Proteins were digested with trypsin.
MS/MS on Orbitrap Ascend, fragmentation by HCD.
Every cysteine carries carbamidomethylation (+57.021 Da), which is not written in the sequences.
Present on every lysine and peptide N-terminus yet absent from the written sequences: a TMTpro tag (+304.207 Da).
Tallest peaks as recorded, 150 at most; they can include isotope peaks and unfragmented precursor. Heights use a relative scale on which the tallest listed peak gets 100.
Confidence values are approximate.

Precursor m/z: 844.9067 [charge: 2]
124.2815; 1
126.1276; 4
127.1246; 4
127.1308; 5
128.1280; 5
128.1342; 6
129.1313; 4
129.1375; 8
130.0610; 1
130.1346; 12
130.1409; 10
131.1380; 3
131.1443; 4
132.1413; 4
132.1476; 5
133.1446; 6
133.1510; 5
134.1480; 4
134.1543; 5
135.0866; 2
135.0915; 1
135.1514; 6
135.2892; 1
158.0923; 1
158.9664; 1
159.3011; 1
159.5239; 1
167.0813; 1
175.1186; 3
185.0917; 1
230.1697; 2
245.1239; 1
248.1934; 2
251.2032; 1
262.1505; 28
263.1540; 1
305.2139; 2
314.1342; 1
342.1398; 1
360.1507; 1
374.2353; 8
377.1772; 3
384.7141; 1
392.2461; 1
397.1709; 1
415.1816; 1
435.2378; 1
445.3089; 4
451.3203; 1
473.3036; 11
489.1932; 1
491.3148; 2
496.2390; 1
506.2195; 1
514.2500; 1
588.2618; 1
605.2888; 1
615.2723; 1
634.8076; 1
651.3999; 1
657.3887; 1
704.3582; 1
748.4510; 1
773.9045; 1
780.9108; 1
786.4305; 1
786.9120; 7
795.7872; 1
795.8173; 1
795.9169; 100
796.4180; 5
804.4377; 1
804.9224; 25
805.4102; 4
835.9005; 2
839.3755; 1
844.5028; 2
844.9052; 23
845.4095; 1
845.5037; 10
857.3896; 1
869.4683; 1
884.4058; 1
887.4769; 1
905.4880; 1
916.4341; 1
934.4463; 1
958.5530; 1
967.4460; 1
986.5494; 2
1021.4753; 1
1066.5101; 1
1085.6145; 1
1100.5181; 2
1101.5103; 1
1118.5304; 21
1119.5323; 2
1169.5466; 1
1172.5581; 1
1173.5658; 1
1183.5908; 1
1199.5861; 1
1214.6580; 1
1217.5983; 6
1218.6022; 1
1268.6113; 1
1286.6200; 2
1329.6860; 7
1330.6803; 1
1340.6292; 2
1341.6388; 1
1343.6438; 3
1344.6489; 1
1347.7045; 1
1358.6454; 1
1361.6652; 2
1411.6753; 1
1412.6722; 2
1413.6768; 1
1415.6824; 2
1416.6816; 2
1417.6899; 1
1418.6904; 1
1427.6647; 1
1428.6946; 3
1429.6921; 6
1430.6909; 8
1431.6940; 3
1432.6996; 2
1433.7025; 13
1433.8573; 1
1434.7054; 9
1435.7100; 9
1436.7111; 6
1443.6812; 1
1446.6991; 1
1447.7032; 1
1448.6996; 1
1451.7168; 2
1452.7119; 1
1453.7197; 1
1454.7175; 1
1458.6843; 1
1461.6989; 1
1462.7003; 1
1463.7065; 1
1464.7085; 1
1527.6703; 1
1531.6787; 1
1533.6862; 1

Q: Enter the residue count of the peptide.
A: Its length is 12 residues.

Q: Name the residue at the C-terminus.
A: Arginine, i.e. R.

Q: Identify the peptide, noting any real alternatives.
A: S(+79.97)VPSETVVEDSR
Est. probability: 99%

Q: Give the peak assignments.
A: 795.9169 = precursor-H3PO4++, 262.1505 = y2, 844.9052 = precursor++, 1118.5304 = y10, 130.1346 = reporter ion, 473.3036 = b2-H3PO4, 130.1409 = reporter ion, 129.1375 = reporter ion, 1329.6860 = b10-H3PO4, 1217.5983 = y11, 128.1342 = reporter ion, 133.1446 = reporter ion, 135.1514 = reporter ion, 127.1308 = reporter ion, 128.1280 = reporter ion, 796.4180 = precursor-H3PO4++ isotope, 132.1476 = reporter ion, 134.1543 = reporter ion, 133.1510 = reporter ion, 132.1413 = reporter ion, 129.1313 = reporter ion, 134.1480 = reporter ion, 127.1246 = reporter ion, 805.4102 = y7, 131.1443 = reporter ion, 126.1276 = reporter ion, 175.1186 = y1, 377.1772 = y3, 131.1380 = reporter ion, 835.9005 = precursor-H2O++, 305.2139 = tag ion, 1100.5181 = y10-H2O, 986.5494 = b7-H3PO4, 1119.5323 = y10 isotope, 1427.6647 = b10, 245.1239 = y2-NH3, 1085.6145 = b8-H3PO4, 158.0923 = y1-NH3, 786.4305 = b5-H3PO4, 605.2888 = y5, 887.4769 = b6-H3PO4, 506.2195 = y4, 1021.4753 = y9, 360.1507 = y3-NH3, 704.3582 = y6, 1214.6580 = b9-H3PO4, 845.4095 = precursor++ isotope, 934.4463 = y8, 967.4460 = b6-H2O, 314.1342 = PSE internal, 415.1816 = PSET internal, 657.3887 = b4-H3PO4, 185.0917 = PS internal, 1066.5101 = b7-H2O, 489.1932 = y4-NH3, 263.1540 = y2 isotope, 1199.5861 = y11-H2O, 916.4341 = y8-H2O, 514.2500 = PSETV internal, 588.2618 = y5-NH3, 1218.6022 = y11 isotope, 1183.5908 = b8, 884.4058 = b5, 167.0813 = PS-H2O internal, 1330.6803 = b10-H3PO4 isotope

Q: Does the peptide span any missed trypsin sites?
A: No.